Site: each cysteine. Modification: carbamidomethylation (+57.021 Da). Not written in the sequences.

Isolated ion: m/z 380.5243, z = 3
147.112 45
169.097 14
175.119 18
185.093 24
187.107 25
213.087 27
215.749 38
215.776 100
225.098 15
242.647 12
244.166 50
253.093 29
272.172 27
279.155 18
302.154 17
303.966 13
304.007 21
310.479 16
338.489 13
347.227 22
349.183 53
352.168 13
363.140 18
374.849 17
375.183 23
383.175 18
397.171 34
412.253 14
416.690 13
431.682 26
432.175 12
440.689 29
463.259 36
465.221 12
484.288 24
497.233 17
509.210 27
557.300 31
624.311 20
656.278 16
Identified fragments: 147.112 [y1], 347.227 [y3], 484.288 [y4], 242.647 [y4++], 253.093 [b2], 509.210 [b4], 656.278 [b5], 397.171 [b6++], 440.689 [b7++], 497.233 [b8++], 363.140 [b3-H2O], 431.682 [b7-H2O++], 432.175 [b7-NH3++], 225.098 [a2], 374.849 [precursor-NH3+++], 375.183 [precursor-NH3+++ isotope]
Match: HDQQFHSLK, probability 98%
Error: -0.8 ppm | Taxon: Bos taurus | Precursor neutral mass: 1138.551 Da | Residues whose order the peaks leave open: H1-D2

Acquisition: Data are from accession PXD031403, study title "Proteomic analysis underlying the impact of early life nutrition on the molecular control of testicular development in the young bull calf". Sampled organism(s): Bos taurus. Sample details: material: testes parenchyma. Cleavage enzyme: trypsin. The measurements used Q Exactive as the mass spectrometer and HCD for fragmentation.